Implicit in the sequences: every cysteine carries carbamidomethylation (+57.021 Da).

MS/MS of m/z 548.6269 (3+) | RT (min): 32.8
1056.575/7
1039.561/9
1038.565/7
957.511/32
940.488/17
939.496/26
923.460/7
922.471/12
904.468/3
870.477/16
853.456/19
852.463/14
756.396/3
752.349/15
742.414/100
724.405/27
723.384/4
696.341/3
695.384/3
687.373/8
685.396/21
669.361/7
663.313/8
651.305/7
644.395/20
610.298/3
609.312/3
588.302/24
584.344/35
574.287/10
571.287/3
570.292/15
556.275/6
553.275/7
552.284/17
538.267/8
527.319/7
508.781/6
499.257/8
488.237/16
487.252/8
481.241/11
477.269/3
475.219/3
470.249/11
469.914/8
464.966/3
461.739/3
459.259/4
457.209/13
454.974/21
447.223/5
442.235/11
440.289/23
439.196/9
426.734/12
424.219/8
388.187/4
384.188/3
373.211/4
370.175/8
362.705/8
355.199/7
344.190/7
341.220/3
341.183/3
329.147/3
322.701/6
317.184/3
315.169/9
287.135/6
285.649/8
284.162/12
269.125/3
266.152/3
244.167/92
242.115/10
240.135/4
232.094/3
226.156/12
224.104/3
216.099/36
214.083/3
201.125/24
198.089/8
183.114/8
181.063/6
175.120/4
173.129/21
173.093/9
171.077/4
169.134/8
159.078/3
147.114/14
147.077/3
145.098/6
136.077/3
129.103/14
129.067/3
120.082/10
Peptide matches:
* ISTASQVSQGTGSPVPK	99%
Calculated mass: 1642.8526 Da
Precursor mass error: +3.8 ppm
Backbone bonds with an ion: 12 of 16
Order not fixed by the main ion series: I1-S2, T3-A4, S5-Q6, P14-V15
Peak assignments: y(8) (742.41) | y(2) (244.17) | internal SQ (216.10) | y(6) (584.34) | y(10) (957.51) | y(8)-18 (724.41) | y(10)-18 (939.50) | b(2) (201.13) | b(6) (588.30) | y(4) (440.29) | a(2) (173.13) | y(7) (685.40) | y(9)-17 (853.46) | y(10)-17 (940.49) | y(9) (870.48) | b(6)-18 (570.29) | y(1)-18 (129.10) | y(1) (147.11) | y(9)-18 (852.46) | y(9)-18^2+ (426.73) | b(3)-18 (284.16) | y(2)-18 (226.16) | b(5)-18 (442.24) | y(10)-18^2+ (470.25) | internal GSP (242.12) | y(11)-17 (1039.56) | internal SQV (315.17) | internal TA (173.09) | internal SQ-18 (198.09) | b(7) (687.37) | b(2)-18 (183.11) | y(8)-18^2+ (362.71) | y(11) (1056.58) | b(4)-18 (355.20) | y(5) (527.32) | y(11)-18 (1038.57) | b(7)-18 (669.36) | internal TA-28 (145.10) | internal ASQ (287.14) | b(4) (373.21) | internal TASQ (388.19) | b(8)-18 (756.40) | internal GSP-18 (224.10) | internal GSPV (341.18) | internal AS (159.08) | internal ASQ-18 (269.13)

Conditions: Sample organism: Homo sapiens. Digestion was done with trypsin. The experiment used HCD for fragmentation.